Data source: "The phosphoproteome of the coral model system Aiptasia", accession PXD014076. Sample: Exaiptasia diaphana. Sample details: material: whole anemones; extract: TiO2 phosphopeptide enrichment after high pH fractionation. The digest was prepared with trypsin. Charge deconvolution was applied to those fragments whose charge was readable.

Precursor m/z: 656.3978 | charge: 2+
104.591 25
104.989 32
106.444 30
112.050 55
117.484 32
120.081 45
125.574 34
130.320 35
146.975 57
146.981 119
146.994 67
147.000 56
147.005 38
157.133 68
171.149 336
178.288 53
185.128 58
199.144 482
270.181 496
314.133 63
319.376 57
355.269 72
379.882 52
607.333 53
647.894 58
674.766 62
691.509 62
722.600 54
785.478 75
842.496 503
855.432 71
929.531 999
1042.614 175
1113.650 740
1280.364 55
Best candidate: VVAISGPLDTIVK, 0.90
Modifications: none | Theoretical neutral mass: 1310.7810 Da | Explained intensity: 75% | Organism: Exaiptasia diaphana | Neutral mass: 1310.781 Da | Stretches of unproven order: P7-K13
Annotation:
| m/z | ion |
|---|---|
| 157.133 | int AI-CO |
| 171.149 | a2 |
| 185.128 | int AI |
| 199.144 | b2 |
| 270.181 | b3 |
| 785.478 | y7 |
| 842.496 | y8 |
| 929.531 | y9 |
| 1042.614 | y10 |
| 1113.650 | y11 |